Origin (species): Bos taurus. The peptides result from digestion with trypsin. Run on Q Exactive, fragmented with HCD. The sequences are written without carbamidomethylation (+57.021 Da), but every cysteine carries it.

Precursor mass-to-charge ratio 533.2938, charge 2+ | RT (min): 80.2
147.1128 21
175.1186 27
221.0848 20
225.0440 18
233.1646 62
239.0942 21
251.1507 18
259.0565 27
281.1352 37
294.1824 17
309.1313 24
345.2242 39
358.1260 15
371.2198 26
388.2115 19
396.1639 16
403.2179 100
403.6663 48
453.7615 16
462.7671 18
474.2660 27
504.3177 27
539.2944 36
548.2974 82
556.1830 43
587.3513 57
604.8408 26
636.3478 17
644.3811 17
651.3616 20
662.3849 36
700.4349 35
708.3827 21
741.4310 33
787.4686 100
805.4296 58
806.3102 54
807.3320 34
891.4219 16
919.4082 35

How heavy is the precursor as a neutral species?
1064.573 Da. Working: subtract the proton mass 1.00728 from the m/z, then multiply by 2.

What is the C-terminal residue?
Lysine, symbol K.

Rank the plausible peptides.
{"FLPGPLFM[Oxidation]K": "99%"}

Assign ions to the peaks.
147.1128 = y1, 651.3616 = y5, 708.3827 = y6, 805.4296 = y7, 403.2179 = y7++, 644.3811 = y6-CH4SO, 741.4310 = y7-CH4SO, 371.2198 = y7-CH4SO++, 233.1646 = a2
Another precursor seems to contribute: IHHGMDDLIGGGHSILEGLR (4+), giving 175.1186 = y1, 251.1507 = b2, 345.2242 = y3, 388.2115 = b3, 474.2660 = y4, 587.3513 = y5, 700.4349 = y6, 787.4686 = y7, 919.4082 = b8